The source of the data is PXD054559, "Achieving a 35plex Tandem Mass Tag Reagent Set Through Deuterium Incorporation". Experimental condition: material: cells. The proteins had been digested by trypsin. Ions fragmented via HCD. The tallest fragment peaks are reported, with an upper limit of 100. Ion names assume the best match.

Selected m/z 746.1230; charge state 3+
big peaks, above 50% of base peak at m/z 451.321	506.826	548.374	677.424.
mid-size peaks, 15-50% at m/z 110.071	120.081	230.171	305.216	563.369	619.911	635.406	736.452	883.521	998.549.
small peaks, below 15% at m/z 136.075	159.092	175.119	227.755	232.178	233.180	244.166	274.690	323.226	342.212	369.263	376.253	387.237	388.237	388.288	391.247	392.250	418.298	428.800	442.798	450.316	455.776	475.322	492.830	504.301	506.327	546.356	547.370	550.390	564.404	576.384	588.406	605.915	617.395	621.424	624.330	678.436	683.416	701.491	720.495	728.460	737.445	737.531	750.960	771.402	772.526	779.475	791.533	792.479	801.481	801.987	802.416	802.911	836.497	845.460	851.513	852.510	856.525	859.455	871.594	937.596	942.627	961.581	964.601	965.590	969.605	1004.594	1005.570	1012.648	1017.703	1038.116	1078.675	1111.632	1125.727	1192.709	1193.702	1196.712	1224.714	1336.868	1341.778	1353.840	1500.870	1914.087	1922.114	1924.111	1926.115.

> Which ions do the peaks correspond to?
y1 = 451.321; y2 = 548.374; y2 2+ = 274.690; y3 = 635.406; y4 = 736.452; y5 = 883.521; y6 = 998.549; y7 = 1111.632; y8 = 1224.714; b1 2+ = 369.263; b2 2+ = 442.798; b3 = 1012.648; b3 2+ = 506.826; b4 = 1125.727; b4 2+ = 563.369; b5 2+ = 619.911; b6 = 1353.840; b6 2+ = 677.424; b7 2+ = 750.960; b8 2+ = 801.481; y3-H2O = 617.395; b8-H2O 2+ = 792.479; imm. F = 120.081; whole tag = 305.216; b8 2+ 13C = 801.987

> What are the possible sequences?
- [TMTpro]-K[TMTpro]FQILDFTSPK[TMTpro], 0.99

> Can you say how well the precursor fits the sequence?
We calculate m/z 746.1222, so the error is +1.0 ppm.

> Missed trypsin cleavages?
Missed after K1; count 1.